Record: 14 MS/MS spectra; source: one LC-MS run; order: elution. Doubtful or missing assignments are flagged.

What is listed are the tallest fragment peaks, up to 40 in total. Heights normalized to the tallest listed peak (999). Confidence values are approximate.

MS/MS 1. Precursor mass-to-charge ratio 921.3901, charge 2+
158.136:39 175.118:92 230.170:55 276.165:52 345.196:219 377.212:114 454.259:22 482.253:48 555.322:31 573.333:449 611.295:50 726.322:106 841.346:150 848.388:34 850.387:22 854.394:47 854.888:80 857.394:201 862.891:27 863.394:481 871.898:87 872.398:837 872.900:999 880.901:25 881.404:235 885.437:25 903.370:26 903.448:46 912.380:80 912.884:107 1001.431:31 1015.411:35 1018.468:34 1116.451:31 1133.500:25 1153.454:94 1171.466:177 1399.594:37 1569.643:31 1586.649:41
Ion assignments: 175.118 (y1 +R) | 276.165 (y2 +T) | 377.212 (y3 +T) | 573.333 (y5 +PV) | 1001.431 (y9) | 1116.451 (y10 +D) | 345.196 (b1 +[TMT6plex]-D) | 482.253 (b2 +H) | 611.295 (b3 +E) | 726.322 (b4 +D) | 841.346 (b5 +D) | 1015.411 (b7 +SS) | 555.322 (y5-H2O) | 903.448 (y9-H3PO4) | 1018.468 (y10-H3PO4) | 1133.500 (y11-H3PO4) | 1399.594 (y13-H3PO4) | 1171.466 (b9-H3PO4) | 454.259 (a2) | 872.398 (parent-H3PO4 2+) | 912.380 (parent-H2O 2+) | 230.170 (intact tag) | 872.900 (parent-H3PO4 2+ 13C) | 912.884 (parent-H2O 2+ 13C)
Candidate sequences:
#1 [TMT6plex]-DHEDDSSSS[Phospho]PVTTR (confidence 95%)
Chemical formula: C67[13C]4H114N20[15N]O34P | Bonds covered: 10 of 13

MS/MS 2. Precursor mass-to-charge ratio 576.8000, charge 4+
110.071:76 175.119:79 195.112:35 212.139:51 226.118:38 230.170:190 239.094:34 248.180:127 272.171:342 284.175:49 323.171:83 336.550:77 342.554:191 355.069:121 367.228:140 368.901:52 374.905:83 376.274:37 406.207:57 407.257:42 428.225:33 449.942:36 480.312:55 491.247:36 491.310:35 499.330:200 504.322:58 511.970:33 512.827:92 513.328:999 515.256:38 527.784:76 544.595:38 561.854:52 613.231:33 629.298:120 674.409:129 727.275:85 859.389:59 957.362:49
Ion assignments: 175.119 (y1 +R) | 272.171 (y2 +P) | 613.231 (y5 +SSS[Phospho]) | 727.275 (y6 +N) | 957.362 (y8 +TE) | 367.228 (b1 +[TMT6plex]-H) | 480.312 (b2 +L) | 284.175 (b3 2+ +S) | 513.328 (b5 2+ +TK[TMT6plex]) | 342.554 (b5 3+) | 561.854 (b6 2+ +P) | 374.905 (b6 3+) | 407.257 (b7 3+ +P) | 674.409 (b8 2+ +Q) | 449.942 (b8 3+) | 428.225 (y4-H3PO4) | 515.256 (y5-H3PO4) | 629.298 (y6-H3PO4) | 859.389 (y8-H3PO4) | 504.322 (b5-H2O 2+) | 195.112 (internal-PP) | 226.118 (internal-PQ) | 323.171 (internal-PPQ) | 110.071 (imm. H) | 230.170 (intact tag)
Candidate sequences:
#1 [TMT6plex]-HLSTK[TMT6plex]PPQTENSSS[Phospho]PR (confidence 85%)
#2 [TMT6plex]-HLSTK[TMT6plex]PPQTENSS[Phospho]SPR (confidence 10%)
Positional isomers that this scan does not fully resolve.
Chemical formula: C89[13C]8H161N26[15N]2O34P | Bonds covered: 11 of 15

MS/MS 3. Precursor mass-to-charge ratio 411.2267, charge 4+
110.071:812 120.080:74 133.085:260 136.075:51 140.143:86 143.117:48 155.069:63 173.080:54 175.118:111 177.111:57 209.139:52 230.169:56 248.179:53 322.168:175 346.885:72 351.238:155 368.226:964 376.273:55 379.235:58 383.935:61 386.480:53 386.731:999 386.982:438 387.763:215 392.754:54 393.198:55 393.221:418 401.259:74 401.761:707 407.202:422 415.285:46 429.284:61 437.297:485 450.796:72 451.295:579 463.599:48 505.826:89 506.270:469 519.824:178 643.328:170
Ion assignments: 175.118 (y1 +R) | 351.238 (b2 2+ +[TMT6plex]-K[TMT6plex]N) | 401.761 (b3 2+ +T) | 451.295 (b4 2+ +V) | 519.824 (b5 2+ +H) | 346.885 (b5 3+) | 407.202 (y3-H3PO4) | 506.270 (y4-H3PO4) | 643.328 (y5-H3PO4) | 322.168 (y5-H3PO4 2+) | 392.754 (b3-H2O 2+) | 386.731 (parent-H3PO4 4+) | 110.071 (imm. H) | 136.075 (imm. Y) | 230.169 (intact tag) | 386.982 (parent-H3PO4 4+ 13C)
Candidate sequences:
#1 [TMT6plex]-K[TMT6plex]NTVHVYS[Phospho]R (confidence 85%)
Chemical formula: C64[13C]8H119N18[15N]2O21P | Bonds covered: 5 of 8

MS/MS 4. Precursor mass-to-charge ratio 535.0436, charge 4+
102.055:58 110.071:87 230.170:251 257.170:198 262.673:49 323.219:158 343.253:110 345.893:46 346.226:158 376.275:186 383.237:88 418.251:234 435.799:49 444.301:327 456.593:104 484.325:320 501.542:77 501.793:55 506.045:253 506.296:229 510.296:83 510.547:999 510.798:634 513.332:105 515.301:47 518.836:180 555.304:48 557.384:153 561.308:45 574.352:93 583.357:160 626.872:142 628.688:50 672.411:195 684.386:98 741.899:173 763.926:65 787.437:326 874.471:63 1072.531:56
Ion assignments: 376.275 (y1 +K[TMT6plex]) | 513.332 (y2 +H) | 257.170 (y2 2+) | 435.799 (y3 2+ +K[TMT6plex]) | 484.325 (y4 2+ +P) | 323.219 (y4 3+) | 343.253 (b1 +[TMT6plex]-L) | 444.301 (b2 +T) | 557.384 (b3 +I) | 672.411 (b4 +D) | 787.437 (b5 +D) | 874.471 (b6 +S) | 518.836 (y5-H3PO4 2+) | 583.357 (y6-H3PO4 2+) | 626.872 (y7-H3PO4 2+) | 684.386 (y8-H3PO4 2+) | 741.899 (y9-H3PO4 2+) | 1072.531 (b8-H3PO4) | 763.926 (b10-H3PO4 2+) | 510.547 (parent-H3PO4 4+) | 102.055 (imm. E) | 110.071 (imm. H) | 230.170 (intact tag) | 510.798 (parent-H3PO4 4+ 13C)
Candidate sequences:
#1 [TMT6plex]-LTIDDSES[Phospho]PK[TMT6plex]HK[TMT6plex] (confidence 99%)
Chemical formula: C82[13C]12H157N19[15N]3O31P | Bonds covered: 10 of 11

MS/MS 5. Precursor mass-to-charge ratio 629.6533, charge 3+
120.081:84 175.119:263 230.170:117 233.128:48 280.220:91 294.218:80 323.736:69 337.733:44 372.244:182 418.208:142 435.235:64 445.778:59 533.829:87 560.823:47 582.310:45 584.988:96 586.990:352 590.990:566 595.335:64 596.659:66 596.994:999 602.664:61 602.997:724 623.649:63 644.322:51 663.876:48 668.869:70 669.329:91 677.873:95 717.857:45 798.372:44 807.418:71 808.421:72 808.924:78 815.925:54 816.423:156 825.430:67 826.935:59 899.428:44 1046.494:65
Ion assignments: 175.119 (y1 +R) | 435.235 (y3 +PY) | 582.310 (y4 +F) | 669.329 (y5 +S) | 798.372 (y6 +E) | 899.428 (y7 +T) | 1046.494 (y8 +F) | 294.218 (b1 2+ +[TMT6plex]-K[TMT6plex]) | 337.733 (b2 2+ +S) | 418.208 (y3-NH3) | 372.244 (b3-H3PO4 2+) | 445.778 (b4-H3PO4 2+) | 560.823 (b6-H3PO4 2+) | 644.322 (b7-H2O 2+) | 677.873 (b8-H3PO4 2+) | 717.857 (b8-H2O 2+) | 596.994 (parent-H3PO4 3+) | 623.649 (parent-H2O 3+) | 120.081 (imm. F) | 230.170 (intact tag)
Candidate sequences:
#1 [TMT6plex]-K[TMT6plex]SS[Phospho]FTESFPYR (confidence 90%)
#2 [TMT6plex]-K[TMT6plex]S[Phospho]SFTESFPYR (confidence 5%)
Positional isomers that this scan does not fully resolve.
Chemical formula: C78[13C]8H130N17[15N]2O26P | Bonds covered: 9 of 10

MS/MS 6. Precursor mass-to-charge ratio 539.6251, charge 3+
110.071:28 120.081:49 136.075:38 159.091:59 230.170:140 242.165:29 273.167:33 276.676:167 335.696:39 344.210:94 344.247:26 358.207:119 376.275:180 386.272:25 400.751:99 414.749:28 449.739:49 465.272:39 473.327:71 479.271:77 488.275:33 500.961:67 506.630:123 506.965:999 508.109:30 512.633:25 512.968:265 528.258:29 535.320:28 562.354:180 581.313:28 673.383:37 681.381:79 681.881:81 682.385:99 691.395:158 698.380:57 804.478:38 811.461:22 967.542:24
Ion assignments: 376.275 (y1 +K[TMT6plex]) | 562.354 (y2 +W) | 691.395 (y3 +E) | 804.478 (y4 +L) | 967.542 (y5 +Y) | 386.272 (b1 +[TMT6plex]-R) | 242.165 (b2 2+ +P) | 528.258 (b6 2+) | 273.167 (y2-NH3 2+) | 673.383 (y3-H2O) | 276.676 (b3-H3PO4 2+) | 358.207 (b4-H3PO4 2+) | 414.749 (b5-H3PO4 2+) | 479.271 (b6-H3PO4 2+) | 506.965 (parent-H3PO4 3+) | 136.075 (imm. Y) | 159.091 (imm. W) | 230.170 (intact tag)
Candidate sequences:
#1 [TMT6plex]-RPS[Phospho]YLEWK[TMT6plex] (confidence 99%)
Chemical formula: C67[13C]8H116N15[15N]2O20P | Bonds covered: 7 of 7

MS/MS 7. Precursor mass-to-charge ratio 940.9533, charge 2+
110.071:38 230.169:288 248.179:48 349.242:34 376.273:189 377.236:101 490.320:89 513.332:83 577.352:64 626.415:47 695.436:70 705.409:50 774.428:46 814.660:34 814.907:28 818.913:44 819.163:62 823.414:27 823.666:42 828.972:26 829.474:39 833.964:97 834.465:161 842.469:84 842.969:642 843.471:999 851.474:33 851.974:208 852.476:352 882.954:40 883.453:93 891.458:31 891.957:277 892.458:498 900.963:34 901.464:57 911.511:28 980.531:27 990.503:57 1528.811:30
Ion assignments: 376.273 (y1 +K[TMT6plex]) | 513.332 (y2 +H) | 626.415 (y3 +L) | 377.236 (b1 +[TMT6plex]-F) | 490.320 (b2 +L) | 577.352 (b3 +S) | 705.409 (b4 +Q) | 695.436 (y4-H3PO4) | 911.511 (y6-H3PO4) | 774.428 (b5-H3PO4) | 990.503 (b7-H3PO4) | 349.242 (a1) | 891.957 (parent-H3PO4 2+) | 110.071 (imm. H) | 230.169 (intact tag) | 892.458 (parent-H3PO4 2+ 13C)
Candidate sequences:
#1 [TMT6plex]-FLSQS[Phospho]TDS[Phospho]LHK[TMT6plex] (confidence 98%)
Chemical formula: C71[13C]8H129N17[15N]2O29P2 | Bonds covered: 7 of 10

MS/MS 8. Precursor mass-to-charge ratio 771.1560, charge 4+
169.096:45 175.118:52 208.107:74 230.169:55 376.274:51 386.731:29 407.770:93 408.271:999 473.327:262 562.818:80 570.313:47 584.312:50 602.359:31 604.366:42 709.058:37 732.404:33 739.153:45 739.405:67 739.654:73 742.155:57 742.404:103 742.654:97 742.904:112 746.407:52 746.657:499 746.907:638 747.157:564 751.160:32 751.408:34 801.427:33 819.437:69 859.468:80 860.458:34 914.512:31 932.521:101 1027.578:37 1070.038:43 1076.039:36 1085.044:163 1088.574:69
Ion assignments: 175.118 (y1 +R) | 602.359 (y6) | 859.468 (y8 +EQ) | 408.271 (b3 2+ +[TMT6plex]-K[TMT6plex]LD) | 1085.044 (y20-H3PO4 2+) | 746.657 (parent-H3PO4 4+) | 230.169 (intact tag) | 746.907 (parent-H3PO4 4+ 13C) | 747.157 (parent-H3PO4 4+ 13C2)
Candidate sequences:
#1 [TMT6plex]-K[TMT6plex]LDPTQSSS[Phospho]RENLLDEQGSIGLR (confidence 20%)
#2 [TMT6plex]-K[TMT6plex]LDPTQSS[Phospho]SRENLLDEQGSIGLR (confidence 15%)
#3 [TMT6plex]-K[TMT6plex]LDPTQS[Phospho]SSRENLLDEQGSIGLR (confidence 15%)
#4 [TMT6plex]-K[TMT6plex]LDPT[Phospho]QSSSRENLLDEQGSIGLR (confidence 10%)
Positional isomers that this scan does not fully resolve.

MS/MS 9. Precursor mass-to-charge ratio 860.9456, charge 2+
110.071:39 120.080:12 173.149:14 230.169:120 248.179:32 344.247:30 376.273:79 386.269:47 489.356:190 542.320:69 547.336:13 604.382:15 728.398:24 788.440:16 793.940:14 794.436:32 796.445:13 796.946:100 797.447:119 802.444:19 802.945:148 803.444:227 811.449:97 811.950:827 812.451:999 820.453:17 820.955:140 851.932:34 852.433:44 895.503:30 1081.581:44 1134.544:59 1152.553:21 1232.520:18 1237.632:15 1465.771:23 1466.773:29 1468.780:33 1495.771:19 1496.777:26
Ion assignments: 376.273 (y1 +K[TMT6plex]) | 489.356 (y2 +L) | 604.382 (y3 +D) | 895.503 (y6 +GSF) | 1081.581 (y7 +W) | 386.269 (b1 +[TMT6plex]-R) | 1232.520 (b8) | 1237.632 (y9-H3PO4) | 542.320 (b3-H3PO4) | 728.398 (b4-H3PO4) | 1134.544 (b8-H3PO4) | 811.950 (parent-H3PO4 2+) | 851.932 (parent-H2O 2+) | 852.433 (parent-NH3 2+) | 120.080 (imm. F) | 230.169 (intact tag) | 812.451 (parent-H3PO4 2+ 13C)
Candidate sequences:
#1 [TMT6plex]-RSS[Phospho]WGSFDLK[TMT6plex] (confidence 65%)
#2 [TMT6plex]-RS[Phospho]SWGSFDLK[TMT6plex] (confidence 30%)
Positional isomers that this scan does not fully resolve.

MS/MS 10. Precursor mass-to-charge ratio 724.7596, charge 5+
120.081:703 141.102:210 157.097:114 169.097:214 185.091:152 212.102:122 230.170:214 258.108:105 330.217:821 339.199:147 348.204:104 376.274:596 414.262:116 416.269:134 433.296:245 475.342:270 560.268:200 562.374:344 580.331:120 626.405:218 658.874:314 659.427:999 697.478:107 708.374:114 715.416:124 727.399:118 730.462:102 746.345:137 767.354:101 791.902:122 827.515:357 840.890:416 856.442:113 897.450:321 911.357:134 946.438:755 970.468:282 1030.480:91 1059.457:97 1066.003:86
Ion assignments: 376.274 (y1 +K[TMT6plex]) | 475.342 (y2 +V) | 562.374 (y3 +S) | 659.427 (y4 +P) | 330.217 (y4 2+) | 730.462 (y5 +A) | 827.515 (y6 +P) | 414.262 (y6 2+) | 767.354 (b10 2+) | 840.890 (b11 2+ +F) | 946.438 (b13 2+ +PN) | 1030.480 (b15 2+ +PA) | 1066.003 (b16 2+ +A) | 856.442 (y16-NH3 2+) | 560.268 (b3-H3PO4) | 746.345 (b4-H3PO4) | 791.902 (b11-H3PO4 2+) | 897.450 (b13-H3PO4 2+) | 141.102 (internal-PA-CO) | 157.097 (internal-SP-CO) | 169.097 (internal-PA) | 185.091 (internal-SP) | 212.102 (internal-PN) | 258.108 (internal-AAD) | 120.081 (imm. F) | 230.170 (intact tag)
Candidate sequences:
#1 [TMT6plex]-SC[Carbamidomethyl]T[Phospho]WPLPRPEFPNPAAADSNTSSPAPSVK[TMT6plex] (confidence 45%)
#2 [TMT6plex]-S[Phospho]C[Carbamidomethyl]TWPLPRPEFPNPAAADSNTSSPAPSVK[TMT6plex] (confidence 45%)
Positional isomers that this scan does not fully resolve.

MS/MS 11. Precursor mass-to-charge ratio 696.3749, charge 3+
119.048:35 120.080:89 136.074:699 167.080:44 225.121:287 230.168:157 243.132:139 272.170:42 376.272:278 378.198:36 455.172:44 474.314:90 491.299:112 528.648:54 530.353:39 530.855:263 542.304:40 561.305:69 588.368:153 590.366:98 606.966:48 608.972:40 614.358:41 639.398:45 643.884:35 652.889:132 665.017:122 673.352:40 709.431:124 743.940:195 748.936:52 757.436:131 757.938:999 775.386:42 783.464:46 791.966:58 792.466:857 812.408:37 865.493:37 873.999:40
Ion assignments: 376.272 (y1 +K[TMT6plex]) | 491.299 (y2 +D) | 590.366 (y3 +V) | 474.314 (y4 2+ +K[TMT6plex]) | 530.855 (y5 2+ +L) | 588.368 (y6 2+ +D) | 652.889 (y7 2+ +E) | 709.431 (y8 2+ +L) | 561.305 (y10 3+ +PS[Phospho]) | 243.132 (b2 +[Acetyl]-SL) | 643.884 (y7-H2O 2+) | 743.940 (y9-H3PO4 2+) | 792.466 (y10-H3PO4 2+) | 873.999 (y11-H3PO4 2+) | 225.121 (b2-H2O) | 378.198 (a3) | 136.074 (imm. Y) | 230.168 (intact tag)
Candidate sequences:
#1 [Acetyl]-SLYPS[Phospho]LEDLK[TMT6plex]VDK[TMT6plex] (confidence 99%)
Chemical formula: C86[13C]8H154N17[15N]2O31P | Bonds covered: 10 of 12

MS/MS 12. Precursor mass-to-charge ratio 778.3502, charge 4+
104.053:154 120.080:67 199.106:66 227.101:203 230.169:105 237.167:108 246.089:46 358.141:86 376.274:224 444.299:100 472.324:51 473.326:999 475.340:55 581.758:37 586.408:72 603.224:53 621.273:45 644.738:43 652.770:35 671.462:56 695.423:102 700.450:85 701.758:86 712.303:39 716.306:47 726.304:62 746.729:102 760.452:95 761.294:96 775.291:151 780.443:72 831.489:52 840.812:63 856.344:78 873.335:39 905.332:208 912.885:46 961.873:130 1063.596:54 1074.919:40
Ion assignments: 376.274 (y1 +K[TMT6plex]) | 473.326 (y2 +P) | 237.167 (y2 2+) | 586.408 (y3 +L) | 700.450 (y4 +N) | 831.489 (y5 +M) | 621.273 (b3 +[TMT6plex]-M[Oxidation]ED) | 644.738 (b8 2+) | 701.758 (b10 2+ +GG) | 775.291 (b11 2+ +F) | 840.812 (b12 2+ +M) | 905.332 (b13 2+ +E) | 961.873 (b14 2+ +L) | 1074.919 (b16 2+ +PE) | 652.770 (b10-H3PO4 2+) | 726.304 (b11-H3PO4 2+) | 856.344 (b13-H3PO4 2+) | 912.885 (b14-H3PO4 2+) | 199.106 (internal-PE-CO) | 227.101 (internal-PE) | 246.089 (internal-MN) | 358.141 (internal-PEM) | 603.224 (internal-PEMMN) | 716.306 (internal-PEMMNL) | 104.053 (imm. M) | 120.080 (imm. F) | 230.169 (intact tag)
Candidate sequences:
#1 [TMT6plex]-M[Oxidation]EDSHS[Phospho]FEGGFMELPEMMNLPK[TMT6plex] (confidence 50%)
#2 [TMT6plex]-M[Oxidation]EDS[Phospho]HSFEGGFMELPEMMNLPK[TMT6plex] (confidence 45%)
Positional isomers that this scan does not fully resolve.

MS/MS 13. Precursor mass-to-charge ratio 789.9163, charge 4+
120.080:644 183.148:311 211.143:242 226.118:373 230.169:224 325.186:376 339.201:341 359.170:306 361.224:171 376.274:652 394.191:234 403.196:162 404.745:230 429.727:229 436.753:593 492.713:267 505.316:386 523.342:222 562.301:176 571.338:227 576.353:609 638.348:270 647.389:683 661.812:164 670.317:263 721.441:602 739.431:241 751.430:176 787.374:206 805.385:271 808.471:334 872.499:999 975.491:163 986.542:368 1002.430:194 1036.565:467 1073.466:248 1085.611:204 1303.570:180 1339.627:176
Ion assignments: 376.274 (y1 +K[TMT6plex]) | 505.316 (y2 +E) | 576.353 (y3 +A) | 647.389 (y4 +A) | 872.499 (y6 +PQ) | 436.753 (y6 2+) | 986.542 (y7 +N) | 1085.611 (y8 +V) | 562.301 (b4) | 1002.430 (b8) | 1073.466 (b9 +A) | 805.385 (b7-H3PO4) | 975.491 (b9-H3PO4) | 1303.570 (b11-H2O) | 183.148 (internal-PL-CO) | 211.143 (internal-PL) | 226.118 (internal-PQ) | 339.201 (internal-PLQ) | 638.348 (internal-PLQGLE) | 120.080 (imm. F) | 230.169 (intact tag)
Candidate sequences:
#1 [TMT6plex]-SSGTS[Phospho]SSVAFTPLQGLEIVNPQAAEK[TMT6plex] (confidence 60%)
#2 [TMT6plex]-SSGTSS[Phospho]SVAFTPLQGLEIVNPQAAEK[TMT6plex] (confidence 25%)
Positional isomers that this scan does not fully resolve.

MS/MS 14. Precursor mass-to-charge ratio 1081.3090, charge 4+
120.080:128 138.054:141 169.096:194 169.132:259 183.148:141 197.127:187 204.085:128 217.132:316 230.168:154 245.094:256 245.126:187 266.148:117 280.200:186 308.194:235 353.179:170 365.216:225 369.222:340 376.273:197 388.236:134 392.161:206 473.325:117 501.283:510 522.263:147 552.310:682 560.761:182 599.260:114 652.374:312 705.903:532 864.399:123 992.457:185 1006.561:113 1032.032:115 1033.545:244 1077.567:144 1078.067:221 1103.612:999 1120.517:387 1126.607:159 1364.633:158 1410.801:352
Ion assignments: 369.222 (y3 +PPR) | 652.374 (y6 +PSV) | 1006.561 (y10) | 1103.612 (y11 +P) | 552.310 (y11 2+) | 1410.801 (y14 +PPI) | 705.903 (y14 2+) | 1077.567 (y21 2+) | 599.260 (b3 +[TMT6plex]-TST[Phospho]) | 864.399 (b6 +PPA) | 992.457 (b7 +Q) | 1120.517 (b8 +Q) | 1364.633 (b10 +PF) | 501.283 (b3-H3PO4) | 169.096 (internal-PA) | 169.132 (internal-PV-CO) | 197.127 (internal-PV) | 217.132 (internal-PF-CO) | 245.094 (internal-PM[Oxidation]) | 245.126 (internal-PF) | 266.148 (internal-PPA) | 308.194 (internal-PPI) | 353.179 (internal-PPSA) | 365.216 (internal-PAPV) | 392.161 (internal-PFM[Oxidation]) | 522.263 (internal-PPAQQ) | 120.080 (imm. F) | 230.168 (intact tag) | 1078.067 (y21 2+ 13C)
Candidate sequences:
#1 [TMT6plex]-TST[Phospho]PPAQQPFPAPVPVPM[Oxidation]PPSAPFM[Oxidation]PPIPPSAVPSVPPR (confidence 45%)
#2 [TMT6plex]-TS[Phospho]TPPAQQPFPAPVPVPM[Oxidation]PPSAPFM[Oxidation]PPIPPSAVPSVPPR (confidence 45%)
Positional isomers that this scan does not fully resolve.

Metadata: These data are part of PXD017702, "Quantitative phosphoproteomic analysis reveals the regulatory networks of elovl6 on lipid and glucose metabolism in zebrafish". In terms of species, the sample is from Danio rerio. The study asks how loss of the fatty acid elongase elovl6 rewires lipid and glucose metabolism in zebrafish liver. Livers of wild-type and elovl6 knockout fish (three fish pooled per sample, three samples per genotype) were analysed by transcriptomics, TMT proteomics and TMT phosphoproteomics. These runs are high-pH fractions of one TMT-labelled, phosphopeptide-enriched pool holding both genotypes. Sample conditions: material: liver; extract: IMAC phosphopeptide enrichment; tmt mix: wild type and elovl6 knockout livers. Proteins were digested with trypsin. These are HCD spectra acquired on Q Exactive Plus.